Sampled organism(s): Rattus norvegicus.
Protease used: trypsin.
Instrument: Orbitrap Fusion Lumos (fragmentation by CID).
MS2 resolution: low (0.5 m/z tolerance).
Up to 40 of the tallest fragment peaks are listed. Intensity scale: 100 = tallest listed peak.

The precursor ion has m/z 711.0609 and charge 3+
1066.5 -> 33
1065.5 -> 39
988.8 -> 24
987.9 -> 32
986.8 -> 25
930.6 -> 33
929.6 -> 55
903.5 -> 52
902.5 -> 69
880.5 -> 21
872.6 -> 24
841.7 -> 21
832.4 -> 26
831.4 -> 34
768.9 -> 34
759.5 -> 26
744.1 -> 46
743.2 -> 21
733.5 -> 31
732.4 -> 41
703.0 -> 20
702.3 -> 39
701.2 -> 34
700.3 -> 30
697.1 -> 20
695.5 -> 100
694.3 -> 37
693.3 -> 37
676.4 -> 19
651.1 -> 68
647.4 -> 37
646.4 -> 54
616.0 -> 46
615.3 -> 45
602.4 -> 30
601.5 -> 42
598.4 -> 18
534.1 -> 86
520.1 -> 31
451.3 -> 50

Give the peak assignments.
* 732.4 = y6
* 831.4 = y7
* 902.5 = y8
* 1065.5 = y9
* 743.2 = y13++
* 646.4 = b3
* 759.5 = b4
* 872.6 = b5
* 929.6 = b6
* 615.3 = b8++
* 651.1 = b9++
* 700.3 = b10++
* 930.6 = b6 iso1
* 1066.5 = y9 iso1

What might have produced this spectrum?
[+304.2071]-ILDLLGHYAVMNNPTR
Probability correct: 0.99

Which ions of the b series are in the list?
b3, b4, b5, b6, b8, b9 and b10.